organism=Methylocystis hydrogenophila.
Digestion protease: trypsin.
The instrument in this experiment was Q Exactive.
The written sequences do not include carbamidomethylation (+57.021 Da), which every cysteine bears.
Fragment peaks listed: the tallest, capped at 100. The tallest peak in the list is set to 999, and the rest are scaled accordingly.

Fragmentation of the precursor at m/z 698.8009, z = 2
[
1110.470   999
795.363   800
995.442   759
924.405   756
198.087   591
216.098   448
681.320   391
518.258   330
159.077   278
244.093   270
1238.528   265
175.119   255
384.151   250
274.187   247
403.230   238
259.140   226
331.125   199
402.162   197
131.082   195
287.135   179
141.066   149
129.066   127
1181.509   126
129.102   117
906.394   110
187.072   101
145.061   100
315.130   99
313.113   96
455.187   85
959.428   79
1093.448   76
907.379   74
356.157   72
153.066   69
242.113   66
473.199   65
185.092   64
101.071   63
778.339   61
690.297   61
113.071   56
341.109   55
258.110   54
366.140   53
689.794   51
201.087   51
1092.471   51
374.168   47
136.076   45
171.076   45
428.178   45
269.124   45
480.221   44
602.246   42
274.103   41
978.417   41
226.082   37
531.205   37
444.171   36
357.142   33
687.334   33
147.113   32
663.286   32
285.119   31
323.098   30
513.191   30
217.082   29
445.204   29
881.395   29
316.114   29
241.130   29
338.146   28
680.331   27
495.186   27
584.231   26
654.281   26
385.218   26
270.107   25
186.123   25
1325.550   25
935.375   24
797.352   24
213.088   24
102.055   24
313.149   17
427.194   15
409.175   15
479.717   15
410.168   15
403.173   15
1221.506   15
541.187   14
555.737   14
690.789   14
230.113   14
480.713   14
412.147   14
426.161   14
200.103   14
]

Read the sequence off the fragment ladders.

The precursor at m/z 698.8009, charge 2+, has a neutral mass of 1395.587 Da.

The y series is read from the C-terminus and starts from water plus a proton (19.018):
y1 175.119: +156.101 = R
y2 274.187: +99.068 = V
y3 403.230: +129.043 = E
y4 518.258: +115.028 = D
y5 681.320: +163.062 = Y
y6 795.363: +114.043 = N
y7 924.405: +129.042 = E
y8 995.442: +71.037 = A
y9 1110.470: +115.028 = D
y10 1181.509: +71.039 = A
y11 1238.528: +57.019 = G
y12 1325.550: +87.022 = S
Delta mass, final y ion to intact peptide (MH+): 71.04 = A

b ladder (N-terminus first), start = proton (1.007):
b2 159.077: +158.070 = tentatively A + S, or G + T, order unknown
b3 216.098: +57.021 = G
b4 287.135: +71.037 = A
b5 402.162: +115.027 = D
b6 473.199: +71.037 = A
b7 602.246: +129.047 = E

The matched sequence, ASGADAENYDEVR, has a theoretical mass of 1395.590 Da.

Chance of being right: 99%
Identified fragments: 175.119 is y1, 274.187 is y2, 403.230 is y3, 518.258 is y4, 681.320 is y5, 795.363 is y6, 924.405 is y7, 995.442 is y8, 1110.470 is y9, 555.737 is y9++, 1181.509 is y10, 1238.528 is y11, 1325.550 is y12, 663.286 is y12++, 159.077 is b2, 216.098 is b3, 287.135 is b4, 402.162 is b5, 473.199 is b6, 602.246 is b7, 385.218 is y3-H2O, 778.339 is y6-NH3, 906.394 is y7-H2O, 907.379 is y7-NH3, 978.417 is y8-NH3, 1093.448 is y9-NH3, 1221.506 is y11-NH3, 654.281 is y12-H2O++, 141.066 is b2-H2O, 198.087 is b3-H2O, 269.124 is b4-H2O, 384.151 is b5-H2O, 455.187 is b6-H2O, 584.231 is b7-H2O, 131.082 is a2, 259.140 is a4, 374.168 is a5, 445.204 is a6, 689.794 is prec-H2O++, 101.071 is int(GA-CO), 129.066 is int(GA), 145.061 is int(SG), 187.072 is int(AD), 201.087 is int(AE), 226.082 is int(EN-H2O), 244.093 is int(EN), 258.110 is int(ADA), 315.130 is int(AEN), 316.114 is int(DAE), 331.125 is int(SGAD), 102.055 is imm E, 136.076 is imm Y, 690.297 is prec-H2O++ isotope